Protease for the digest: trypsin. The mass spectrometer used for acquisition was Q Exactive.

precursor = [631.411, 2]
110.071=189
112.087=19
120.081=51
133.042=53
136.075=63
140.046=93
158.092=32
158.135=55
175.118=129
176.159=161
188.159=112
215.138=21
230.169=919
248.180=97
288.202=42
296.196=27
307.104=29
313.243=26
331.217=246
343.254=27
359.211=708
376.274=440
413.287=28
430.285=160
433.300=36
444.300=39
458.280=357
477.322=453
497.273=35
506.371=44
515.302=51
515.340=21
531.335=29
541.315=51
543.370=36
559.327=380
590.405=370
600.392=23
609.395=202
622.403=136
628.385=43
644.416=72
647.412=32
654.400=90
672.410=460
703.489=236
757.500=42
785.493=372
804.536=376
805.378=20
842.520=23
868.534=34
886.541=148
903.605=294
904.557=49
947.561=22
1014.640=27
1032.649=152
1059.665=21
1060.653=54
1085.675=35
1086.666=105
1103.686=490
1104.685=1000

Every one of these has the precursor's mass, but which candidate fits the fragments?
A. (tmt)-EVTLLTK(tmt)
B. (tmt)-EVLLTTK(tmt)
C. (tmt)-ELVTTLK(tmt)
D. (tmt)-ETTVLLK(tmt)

Answer: A
b and y ion matches: 12 for A, 8 for B, 6 for C and 4 for D.

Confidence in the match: very strong
Annotation: y(1) = 376.274, y(2) = 477.322, y(3) = 590.405, y(4) = 703.489, y(5) = 804.536, y(6) = 903.605, b(1) = 359.211, b(2) = 458.280, b(3) = 559.327, b(4) = 672.410, b(5) = 785.493, b(6) = 886.541, b(3)-H2O = 541.315, b(4)-H2O = 654.400, b(6)-H2O = 868.534, a(1) = 331.217, a(2) = 430.285, a(3) = 531.335, a(4) = 644.416, a(5) = 757.500, parent-H2O²⁺ = 622.403, internal TL = 215.138, whole tag = 230.169